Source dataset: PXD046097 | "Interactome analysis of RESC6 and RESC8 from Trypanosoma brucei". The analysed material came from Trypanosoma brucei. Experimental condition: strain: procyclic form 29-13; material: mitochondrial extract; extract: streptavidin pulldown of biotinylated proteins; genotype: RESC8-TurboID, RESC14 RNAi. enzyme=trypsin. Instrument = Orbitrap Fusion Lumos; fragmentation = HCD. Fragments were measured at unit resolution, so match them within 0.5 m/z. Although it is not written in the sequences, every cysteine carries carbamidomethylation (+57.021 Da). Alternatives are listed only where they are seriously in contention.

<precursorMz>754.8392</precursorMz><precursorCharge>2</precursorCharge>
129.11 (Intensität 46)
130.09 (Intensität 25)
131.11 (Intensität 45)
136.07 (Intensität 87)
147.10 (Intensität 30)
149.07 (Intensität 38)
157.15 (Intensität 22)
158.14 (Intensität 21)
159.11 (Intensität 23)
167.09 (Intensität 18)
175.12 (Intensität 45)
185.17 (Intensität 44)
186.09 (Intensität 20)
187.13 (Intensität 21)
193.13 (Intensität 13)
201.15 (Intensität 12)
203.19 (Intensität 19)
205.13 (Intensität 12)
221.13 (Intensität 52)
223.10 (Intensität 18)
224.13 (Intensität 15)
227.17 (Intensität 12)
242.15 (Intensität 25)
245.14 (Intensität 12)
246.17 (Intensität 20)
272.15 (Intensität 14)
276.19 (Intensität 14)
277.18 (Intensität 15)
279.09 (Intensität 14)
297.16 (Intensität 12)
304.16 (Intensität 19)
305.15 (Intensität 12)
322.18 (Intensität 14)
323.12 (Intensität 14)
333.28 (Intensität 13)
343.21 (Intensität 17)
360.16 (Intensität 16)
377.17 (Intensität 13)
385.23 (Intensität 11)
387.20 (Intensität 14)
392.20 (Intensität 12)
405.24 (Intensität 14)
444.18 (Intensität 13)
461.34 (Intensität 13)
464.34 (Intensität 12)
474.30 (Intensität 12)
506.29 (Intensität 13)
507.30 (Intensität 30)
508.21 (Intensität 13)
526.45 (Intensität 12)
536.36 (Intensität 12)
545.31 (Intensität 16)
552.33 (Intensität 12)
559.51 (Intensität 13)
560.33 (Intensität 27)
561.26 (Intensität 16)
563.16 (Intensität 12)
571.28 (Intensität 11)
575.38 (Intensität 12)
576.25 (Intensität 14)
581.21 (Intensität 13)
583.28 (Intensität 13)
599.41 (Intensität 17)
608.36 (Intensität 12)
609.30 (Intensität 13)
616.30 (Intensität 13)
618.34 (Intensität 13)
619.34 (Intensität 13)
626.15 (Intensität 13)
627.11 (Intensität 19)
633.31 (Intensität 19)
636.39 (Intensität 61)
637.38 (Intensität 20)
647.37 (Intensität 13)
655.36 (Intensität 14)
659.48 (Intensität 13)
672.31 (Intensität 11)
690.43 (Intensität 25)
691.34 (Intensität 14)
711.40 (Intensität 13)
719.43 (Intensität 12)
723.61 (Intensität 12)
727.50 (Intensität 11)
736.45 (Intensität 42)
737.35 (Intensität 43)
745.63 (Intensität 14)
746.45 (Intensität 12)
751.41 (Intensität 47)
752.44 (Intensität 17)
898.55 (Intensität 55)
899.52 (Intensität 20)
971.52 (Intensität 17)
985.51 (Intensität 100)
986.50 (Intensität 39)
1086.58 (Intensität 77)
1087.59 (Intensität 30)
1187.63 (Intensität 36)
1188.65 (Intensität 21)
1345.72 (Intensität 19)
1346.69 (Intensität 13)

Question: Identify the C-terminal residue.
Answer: Arginine (R).

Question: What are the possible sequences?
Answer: YGTTTSFDEFNAR (confidence 99%)

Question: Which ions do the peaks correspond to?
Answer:
y1-H2O 157.15
y1 175.12
a2 193.13
b2-H2O 203.19
b2 221.13
y2 246.17
b3-H2O 304.16
b3 322.18
y3-NH3 343.21
y3 360.16
b4-H2O 405.24
b5-H2O 506.29
y4 507.30
y4+i 508.21
y5-H2O 618.34
y5-NH3 619.34
y5 636.39
y5+i 637.38
y6 751.41
y6+i 752.44
y7 898.55
y7+i 899.52
y8 985.51
y8+i 986.50
y9 1086.58
y9+i 1087.59
y10 1187.63
y10+i 1188.65
y12 1345.72
y12+i 1346.69

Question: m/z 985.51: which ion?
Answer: Ion: y8. m/z: 985.51. Corresponds to the last 8 residues (SFDEFNAR), charge 1+.